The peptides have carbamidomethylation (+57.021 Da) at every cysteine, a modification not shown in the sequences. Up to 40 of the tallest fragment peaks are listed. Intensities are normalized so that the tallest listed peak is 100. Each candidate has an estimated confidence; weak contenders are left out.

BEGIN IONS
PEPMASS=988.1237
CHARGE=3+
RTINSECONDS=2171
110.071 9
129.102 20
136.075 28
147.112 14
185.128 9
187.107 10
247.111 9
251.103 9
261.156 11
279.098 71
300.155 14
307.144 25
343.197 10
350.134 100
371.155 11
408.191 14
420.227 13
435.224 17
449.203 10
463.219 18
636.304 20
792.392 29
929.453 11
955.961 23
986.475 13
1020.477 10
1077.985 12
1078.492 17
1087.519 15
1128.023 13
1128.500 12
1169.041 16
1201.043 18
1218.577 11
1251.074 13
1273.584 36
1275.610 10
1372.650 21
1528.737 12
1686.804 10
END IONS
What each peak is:
147.112	y1
307.144	y2
420.227	y3
636.304	y5
792.392	y7
929.453	y8
986.475	y9
1087.519	y10
1273.584	y12
1372.650	y13
1528.737	y15
1686.804	y17
955.961	y19 2+
1020.477	y20 2+
1077.985	y21 2+
1201.043	y23 2+
279.098	b2
350.134	b3
463.219	b4
129.102	y1-H2O
1169.041	y23-CH4SO 2+
251.103	a2
435.224	a4
185.128	int. AL
187.107	int. VS
247.111	int. VM(+15.99)
300.155	int. DAL
110.071	imm(H)
136.075	imm(Y)
1078.492	y21 2+ isotope
Putative peptide: YDALVM(+15.99)VDESHSAGVVGETGHGVSELCK
P(correct): 99%
Formula: C124H196N34O46S2
Monoisotopic mass: 2961.3484 Da
Precursor mass error: +0.3 ppm
Bond coverage: 19 of 27
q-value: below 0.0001
Protein: 2-amino-3-ketobutyrate coenzyme A ligase (kbl, A0A2G9II59)
Residues: 200-227
Species: Prevotella intermedia
Precursor neutral mass: 2961.349 Da

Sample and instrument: The sample was sourced from Prevotella intermedia ATCC 25611 = DSM 20706. Sample details: strain: ATCC 25611; medium: brain-heart infusion and tryptic soy broth with hemin, vitamin K and cysteine; time: 24 h growth. The proteins underwent trypsin digestion. Analysis was carried out on Orbitrap Fusion Lumos.